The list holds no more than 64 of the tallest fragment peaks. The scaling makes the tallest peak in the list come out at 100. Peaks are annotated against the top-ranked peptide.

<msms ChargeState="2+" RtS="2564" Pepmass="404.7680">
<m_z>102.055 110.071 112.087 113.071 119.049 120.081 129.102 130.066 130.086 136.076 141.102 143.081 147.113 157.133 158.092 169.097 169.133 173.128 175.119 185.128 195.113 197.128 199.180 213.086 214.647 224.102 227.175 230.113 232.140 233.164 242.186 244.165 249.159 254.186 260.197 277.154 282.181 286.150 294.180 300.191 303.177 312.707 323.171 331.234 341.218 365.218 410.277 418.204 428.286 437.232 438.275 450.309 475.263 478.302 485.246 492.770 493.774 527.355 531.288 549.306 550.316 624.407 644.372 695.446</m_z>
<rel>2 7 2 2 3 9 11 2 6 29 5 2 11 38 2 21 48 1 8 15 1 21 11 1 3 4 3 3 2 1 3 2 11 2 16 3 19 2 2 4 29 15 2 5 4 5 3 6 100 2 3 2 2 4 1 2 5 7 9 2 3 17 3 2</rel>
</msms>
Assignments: y1 147.113, y2 260.197, y3 331.234, y4 428.286, y4++ 214.647, y5 527.355, y6 624.407, y6++ 312.707, y7 695.446, b2 185.128, b3 282.181, b5 478.302, y1-H2O 129.102, y1-NH3 130.086, y2-H2O 242.186, y4-H2O 410.277, a2 157.133, a3 254.186, a5 450.309, internal AP-CO 141.102, internal AP 169.097, internal PV-CO 169.133, internal PV 197.128, internal PVP 294.180, internal APVP 365.218
Possible sequences:
1. LAPVPALK [very strong]
PTMs: none | Molecular formula: C39H69N9O9 | Calculated mass: 807.5218 Da | Precursor mass error: -0.5 ppm | Share of listed intensity explained: 67% | Bond coverage: 7 of 7 | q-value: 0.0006 | Peptide ends: one end was not made by the enzyme | Residues whose order the peaks leave open: none

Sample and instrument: Source organism: Drosophila melanogaster. Digestion of the proteins employed trypsin. Fragmentation by HCD; spectra measured on Q Exactive.